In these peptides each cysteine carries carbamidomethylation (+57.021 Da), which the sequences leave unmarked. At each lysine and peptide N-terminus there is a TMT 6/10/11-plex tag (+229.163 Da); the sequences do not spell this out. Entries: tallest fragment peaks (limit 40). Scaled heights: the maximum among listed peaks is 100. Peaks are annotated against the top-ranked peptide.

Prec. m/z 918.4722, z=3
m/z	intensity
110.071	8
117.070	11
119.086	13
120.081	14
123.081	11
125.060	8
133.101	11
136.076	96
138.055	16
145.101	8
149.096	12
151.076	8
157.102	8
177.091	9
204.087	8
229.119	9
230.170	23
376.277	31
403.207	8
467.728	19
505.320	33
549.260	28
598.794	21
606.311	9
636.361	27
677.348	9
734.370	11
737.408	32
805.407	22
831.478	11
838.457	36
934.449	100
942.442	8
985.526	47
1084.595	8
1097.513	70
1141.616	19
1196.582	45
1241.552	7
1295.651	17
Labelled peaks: 120.08 immonium F; 136.08 immonium Y; 229.12 int(VE); 230.17 whole tag; 376.28 y1; 505.32 y2; 606.31 b3; 636.36 y3; 677.35 b4; 734.37 b5; 737.41 y4; 805.41 b6; 838.46 y5; 934.45 b7; 985.53 y6; 1084.60 y7; 1097.51 b8; 1141.62 y8; 1196.58 b9; 1295.65 b10
Sequence: W(kyn)GEAGAEYVVESTGVFTTMEK (0.85)
Chemical formula: C117[13C]8H191N25[15N]2O40S | Measured neutral mass: 2752.395 Da | Order taken from the database: W1-E3, E11-T13

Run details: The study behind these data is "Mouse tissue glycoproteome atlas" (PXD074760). The sample was prepared from Mus musculus. Sample details: strain: C57BL/6N; material: small intestine; extract: glycopeptide enriched (ZIC-HILIC); sex: 5 male and 5 female mice plus pooled reference in one TMT set. Peptides were generated by digestion with trypsin. The peptide ions were fragmented by HCD; the mass spectrometer was Orbitrap Exploris 240.